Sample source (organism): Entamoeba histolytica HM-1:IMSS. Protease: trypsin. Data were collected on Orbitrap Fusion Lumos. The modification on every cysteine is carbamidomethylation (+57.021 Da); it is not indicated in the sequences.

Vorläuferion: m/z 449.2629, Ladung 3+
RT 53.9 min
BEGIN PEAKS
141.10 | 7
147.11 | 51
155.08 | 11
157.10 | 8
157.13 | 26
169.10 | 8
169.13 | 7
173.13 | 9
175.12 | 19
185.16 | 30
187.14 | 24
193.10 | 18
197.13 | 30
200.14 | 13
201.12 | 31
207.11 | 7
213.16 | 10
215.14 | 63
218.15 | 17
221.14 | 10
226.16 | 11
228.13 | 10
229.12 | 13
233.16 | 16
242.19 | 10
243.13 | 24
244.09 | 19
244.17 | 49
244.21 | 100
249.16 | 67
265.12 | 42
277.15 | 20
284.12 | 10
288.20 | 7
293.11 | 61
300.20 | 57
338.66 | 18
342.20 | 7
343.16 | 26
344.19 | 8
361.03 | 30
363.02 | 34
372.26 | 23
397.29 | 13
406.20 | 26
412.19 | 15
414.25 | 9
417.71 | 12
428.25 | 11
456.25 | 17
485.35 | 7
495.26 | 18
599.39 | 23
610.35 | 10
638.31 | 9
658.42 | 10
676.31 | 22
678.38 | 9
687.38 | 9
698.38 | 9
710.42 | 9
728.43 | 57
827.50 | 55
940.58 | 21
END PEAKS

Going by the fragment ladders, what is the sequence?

In neutral form, the 3+ precursor at m/z 449.2629 has a mass of 1344.767 Da.

y ladder (C-terminus first), start = water + proton (19.018):
y1 147.11: +128.09 = K
y2 244.17: +97.06 = P
y3 372.26: +128.09 = K
y4 485.35: +113.09 = L/I
y5 599.39: +114.04 = N
y6 728.43: +129.04 = E
y7 827.50: +99.07 = V
y8 940.58: +113.08 = L/I
Subtracting the last y ion from MH+: 405.19 = a stretch that the mass alone does not identify

b ladder (N-terminus first), start = proton (1.007):
b2 277.15: +276.14 = possibly L/I + Y (order not shown)
b3 406.20: +129.05 = E

These singly charged ions give only part of the sequence: [276.14 Da]ELVENLKPK. L = Leu or Ile.

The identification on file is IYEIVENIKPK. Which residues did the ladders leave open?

276.14 = IY (calculated 276.147)
Total: 1344.765 Da calculated, 1344.767 Da from the precursor.

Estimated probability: 99%
Marked peaks:
147.11: y1
226.16: y2-H2O
244.17: y2
249.16: a2
277.15: b2
342.20: int(EIV)
343.16: int(VEN)
372.26: y3
406.20: b3
414.25: y7++
456.25: int(IVEN)
485.35: y4
599.39: y5
710.42: y6-H2O
728.43: y6
827.50: y7
940.58: y8